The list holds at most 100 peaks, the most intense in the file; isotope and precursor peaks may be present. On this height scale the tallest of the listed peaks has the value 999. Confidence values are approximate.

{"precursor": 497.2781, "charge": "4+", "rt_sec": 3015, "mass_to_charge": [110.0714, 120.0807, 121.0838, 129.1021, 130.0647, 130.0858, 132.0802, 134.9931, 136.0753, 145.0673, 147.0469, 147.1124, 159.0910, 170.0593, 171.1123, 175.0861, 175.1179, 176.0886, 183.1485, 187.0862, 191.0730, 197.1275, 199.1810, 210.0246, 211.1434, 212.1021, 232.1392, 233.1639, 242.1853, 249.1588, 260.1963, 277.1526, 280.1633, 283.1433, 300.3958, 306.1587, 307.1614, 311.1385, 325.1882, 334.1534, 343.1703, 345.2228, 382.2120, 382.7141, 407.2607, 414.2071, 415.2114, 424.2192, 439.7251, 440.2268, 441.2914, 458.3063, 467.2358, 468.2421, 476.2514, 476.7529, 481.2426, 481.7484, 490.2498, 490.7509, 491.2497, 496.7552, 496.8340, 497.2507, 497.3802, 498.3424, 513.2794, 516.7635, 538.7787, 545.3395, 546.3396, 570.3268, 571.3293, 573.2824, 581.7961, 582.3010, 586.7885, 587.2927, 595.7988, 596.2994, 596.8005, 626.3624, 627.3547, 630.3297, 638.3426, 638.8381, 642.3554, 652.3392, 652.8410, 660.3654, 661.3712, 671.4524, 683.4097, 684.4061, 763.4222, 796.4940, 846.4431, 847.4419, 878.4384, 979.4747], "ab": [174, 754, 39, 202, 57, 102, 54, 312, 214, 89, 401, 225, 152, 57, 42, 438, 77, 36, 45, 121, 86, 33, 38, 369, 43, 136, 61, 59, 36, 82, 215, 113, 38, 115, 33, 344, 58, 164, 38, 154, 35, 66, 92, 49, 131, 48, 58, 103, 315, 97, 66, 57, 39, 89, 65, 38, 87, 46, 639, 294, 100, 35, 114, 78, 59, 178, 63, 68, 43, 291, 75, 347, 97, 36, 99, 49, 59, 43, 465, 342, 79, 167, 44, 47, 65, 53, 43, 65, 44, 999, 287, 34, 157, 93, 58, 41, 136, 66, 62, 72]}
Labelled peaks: 147.1124 = y1, 260.1963 = y2, 407.2607 = y3, 570.3268 = y4, 683.4097 = y5, 796.4940 = y6, 343.1703 = b3, 414.2071 = b4, 513.2794 = b5, 626.3624 = b6, 763.4222 = b7, 382.2120 = b7^2, 878.4384 = b8, 439.7251 = b8^2, 490.2498 = b9^2, 538.7787 = b10^2, 595.7988 = b11^2, 652.3392 = b12^2, 129.1021 = y1-H2O, 130.0858 = y1-NH3, 242.1853 = y2-H2O, 277.1526 = y4-NH3^2, 481.2426 = b9-H2O^2, 586.7885 = b11-H2O^2, 171.1123 = internal AV, 212.1021 = internal PN, 283.1433 = internal YF-CO, 311.1385 = internal YF, 325.1882 = internal PNI, 424.2192 = internal LYF, 110.0714 = immonium H, 120.0807 = immonium F, 136.0753 = immonium Y, 121.0838 = immonium F iso1, 382.7141 = b7^2 iso1, 440.2268 = b8^2 iso1, 481.7484 = b9-H2O^2 iso1, 490.7509 = b9^2 iso1, 491.2497 = b9^2 iso2, 571.3293 = y4 iso1, 587.2927 = b11-H2O^2 iso1, 596.2994 = b11^2 iso1, 596.8005 = b11^2 iso2, 652.8410 = b12^2 iso1
Peptide candidates:
  RADAVLHDTPNILYFIK, very strong, 99%
Precursor error: +5.0 ppm
Intensity explained: 50%
Backbone bonds with an ion: 14 of 16
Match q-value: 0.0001
Measured neutral mass: 1985.083 Da

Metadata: Proteins were subjected to digestion with trypsin. Spectra were acquired on Q Exactive HF.